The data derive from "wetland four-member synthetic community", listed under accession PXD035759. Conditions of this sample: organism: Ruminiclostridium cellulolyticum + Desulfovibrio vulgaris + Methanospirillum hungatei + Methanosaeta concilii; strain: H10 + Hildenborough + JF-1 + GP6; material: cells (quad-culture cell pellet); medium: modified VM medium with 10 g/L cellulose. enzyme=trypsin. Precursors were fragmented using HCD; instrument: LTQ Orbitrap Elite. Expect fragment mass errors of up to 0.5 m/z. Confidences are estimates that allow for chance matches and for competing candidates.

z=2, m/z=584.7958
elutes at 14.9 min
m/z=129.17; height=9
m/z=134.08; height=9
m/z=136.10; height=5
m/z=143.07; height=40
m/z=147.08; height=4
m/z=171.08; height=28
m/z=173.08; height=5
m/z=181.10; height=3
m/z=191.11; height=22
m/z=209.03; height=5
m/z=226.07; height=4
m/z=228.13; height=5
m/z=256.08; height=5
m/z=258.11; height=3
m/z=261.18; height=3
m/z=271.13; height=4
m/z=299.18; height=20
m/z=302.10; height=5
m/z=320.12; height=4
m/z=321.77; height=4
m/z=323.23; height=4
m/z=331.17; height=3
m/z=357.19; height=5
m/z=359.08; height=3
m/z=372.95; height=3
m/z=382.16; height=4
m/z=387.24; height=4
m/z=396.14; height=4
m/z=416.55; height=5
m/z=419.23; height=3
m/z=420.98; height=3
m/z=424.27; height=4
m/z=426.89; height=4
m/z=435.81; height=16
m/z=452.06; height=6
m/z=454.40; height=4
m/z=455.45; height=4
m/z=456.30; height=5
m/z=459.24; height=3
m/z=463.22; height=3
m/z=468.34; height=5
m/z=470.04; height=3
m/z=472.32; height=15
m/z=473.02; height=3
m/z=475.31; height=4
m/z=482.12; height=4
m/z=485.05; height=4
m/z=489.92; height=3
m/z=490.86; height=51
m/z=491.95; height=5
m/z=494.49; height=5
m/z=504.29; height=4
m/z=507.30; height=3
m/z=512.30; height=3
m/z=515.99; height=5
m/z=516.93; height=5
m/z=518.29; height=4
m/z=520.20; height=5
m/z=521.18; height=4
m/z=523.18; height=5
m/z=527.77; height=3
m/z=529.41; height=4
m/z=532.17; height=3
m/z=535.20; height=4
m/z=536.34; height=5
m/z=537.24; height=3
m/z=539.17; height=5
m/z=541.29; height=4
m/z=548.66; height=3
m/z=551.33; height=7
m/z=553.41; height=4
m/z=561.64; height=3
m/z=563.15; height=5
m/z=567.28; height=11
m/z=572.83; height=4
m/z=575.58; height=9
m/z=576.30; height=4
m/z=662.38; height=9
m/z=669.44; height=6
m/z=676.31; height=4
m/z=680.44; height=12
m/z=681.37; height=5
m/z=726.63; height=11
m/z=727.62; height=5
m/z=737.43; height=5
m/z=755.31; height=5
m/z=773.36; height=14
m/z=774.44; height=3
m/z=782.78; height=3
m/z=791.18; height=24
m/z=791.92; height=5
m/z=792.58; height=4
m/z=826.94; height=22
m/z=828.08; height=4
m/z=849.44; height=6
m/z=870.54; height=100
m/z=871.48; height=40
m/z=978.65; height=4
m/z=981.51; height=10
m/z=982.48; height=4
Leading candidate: AVQPPKEVEGD, probability 99%
Modifications: none
Formula: C50H81N13O19
Mass error: -0.1 ppm
Intensity explained: 50%
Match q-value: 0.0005
Protein match: 4Fe-4S ferredoxin iron-sulfur binding domain protein (Ccel_3366, B8I1M0)
Species: Ruminiclostridium cellulolyticum
Residues the ladder does not order: A1-V2, K6-E7
Ion assignments:
y1 134.08
a2 143.07
b2 171.08
y2-H2O 173.08
y2 191.11
a3 271.13
b3 299.18
y3-H2O 302.10
y3 320.12
b4 396.14
y4 419.23
y8^2+ 435.81
b5-H2O 475.31
y9-H2O^2+ 490.86
prec-H2O^2+ 575.58
y6 676.31
y7 773.36
y7 isotope 774.44
b8 849.44
y8 870.54
y8 isotope 871.48
y9-NH3 981.51
y9-NH3 isotope 982.48